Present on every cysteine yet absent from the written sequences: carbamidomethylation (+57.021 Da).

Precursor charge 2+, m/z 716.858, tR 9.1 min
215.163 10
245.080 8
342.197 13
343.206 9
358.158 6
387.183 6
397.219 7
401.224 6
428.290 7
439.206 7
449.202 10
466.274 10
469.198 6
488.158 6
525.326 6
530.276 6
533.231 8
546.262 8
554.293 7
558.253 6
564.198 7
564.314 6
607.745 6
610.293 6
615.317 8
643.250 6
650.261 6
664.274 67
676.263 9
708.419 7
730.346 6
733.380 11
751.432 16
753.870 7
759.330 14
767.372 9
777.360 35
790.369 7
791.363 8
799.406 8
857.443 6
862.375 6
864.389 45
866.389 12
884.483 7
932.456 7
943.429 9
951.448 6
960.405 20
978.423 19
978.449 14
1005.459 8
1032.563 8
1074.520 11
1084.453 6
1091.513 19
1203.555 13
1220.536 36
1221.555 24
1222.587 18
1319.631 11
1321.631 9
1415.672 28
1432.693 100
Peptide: IVELNSIGDEDTK 99%
Elemental formula: C60H101N15O25 | Theoretical neutral mass: 1431.7093 Da | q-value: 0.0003 | Protein match: Tetratricopeptide repeat protein 41 (Ttc41, Q692V3) | Position in protein: 492-504 | Organism: Mus musculus | Order taken from the database: V2-E3, G8-K13
Ions assigned: y_6 = 664.274, y_7 +I = 777.360, y_8 +S = 864.389, y_9 +N = 978.449, y_10 +L = 1091.513, y_10^2 = 546.262, y_12 +VE = 1319.631, b_3 +IVE = 342.197, b_7-H2O = 751.432

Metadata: The sample material stems from Mus musculus. Proteins were subjected to digestion with trypsin.